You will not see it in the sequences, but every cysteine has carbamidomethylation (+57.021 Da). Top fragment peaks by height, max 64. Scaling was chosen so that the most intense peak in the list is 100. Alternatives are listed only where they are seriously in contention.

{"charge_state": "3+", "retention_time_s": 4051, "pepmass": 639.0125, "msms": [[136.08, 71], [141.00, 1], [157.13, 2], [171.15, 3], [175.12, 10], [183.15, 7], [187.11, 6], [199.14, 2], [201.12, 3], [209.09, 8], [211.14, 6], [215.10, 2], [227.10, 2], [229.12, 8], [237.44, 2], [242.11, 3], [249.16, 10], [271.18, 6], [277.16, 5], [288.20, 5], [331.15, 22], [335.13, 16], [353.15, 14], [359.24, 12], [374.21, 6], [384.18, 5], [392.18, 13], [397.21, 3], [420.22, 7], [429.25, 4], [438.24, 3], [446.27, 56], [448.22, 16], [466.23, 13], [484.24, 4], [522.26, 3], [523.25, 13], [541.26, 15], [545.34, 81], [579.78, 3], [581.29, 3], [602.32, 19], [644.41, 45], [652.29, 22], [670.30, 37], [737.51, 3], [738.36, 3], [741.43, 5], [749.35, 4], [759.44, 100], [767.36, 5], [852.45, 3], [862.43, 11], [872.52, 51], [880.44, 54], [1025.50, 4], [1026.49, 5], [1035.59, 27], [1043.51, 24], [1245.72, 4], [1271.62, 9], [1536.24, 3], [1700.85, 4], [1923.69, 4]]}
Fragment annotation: y7+ at 759.44 | y5+ at 545.34 | imm(Y) at 136.08 | y4+ at 446.27 | b9+ at 880.44 | y8+ at 872.52 | y6+ at 644.41 | b7+ at 670.30 | y9+ at 1035.59 | b10+ at 1043.51 | b7-H2O+ at 652.29 | PLYLD internal at 602.32 | b6+ at 541.26 | b4-H2O+ at 353.15 | YLD internal at 392.18 | b5-H2O+ at 466.23 | b6-H2O+ at 523.25 | y3+ at 359.24 | b9-H2O+ at 862.43 | y1+ at 175.12 | LY-CO internal at 249.16 | b12+ at 1271.62 | LD internal at 229.12 | b2-H2O+ at 209.09 | PL-CO internal at 183.15 | y2-NH3+ at 271.18 | PL internal at 211.14 | PLY internal at 374.21 | VS internal at 187.11 | b8+ at 767.36 | y2+ at 288.20 | y7-H2O+ at 741.43 | LY internal at 277.16 | b10-H2O+ at 1025.50 | b5+ at 484.24 | y11+ at 1245.72 | b8-H2O+ at 749.35 | y4-NH3+ at 429.25 | PGS internal at 242.11 | a9+ at 852.45 | VV-CO internal at 171.15 | LGEP internal at 397.21 | SL internal at 201.12 | DV internal at 215.10 | VV internal at 199.14 | b2+ at 227.10
Peptide candidates: {"EPGSLGEPLYLDVVSALR": "confident, 98%"}
Modified residues: none
Formula: C86H139N21O28
Backbone bonds with an ion: 14 of 17
Protein match: Pyruvate:ferredoxin oxidoreductase (nifJ, B0MBA7)
Protein's organism: Anaerostipes caccae
Precursor neutral mass: 1914.016 Da

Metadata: Species in the dataset: Anaerostipes caccae and Pseudoramibacter alactolyticus. Conditions of this sample: material: cells; time: mid-exponential phase. Digestion protease: trypsin. Spectra were acquired by HCD fragmentation; the instrument was Q Exactive.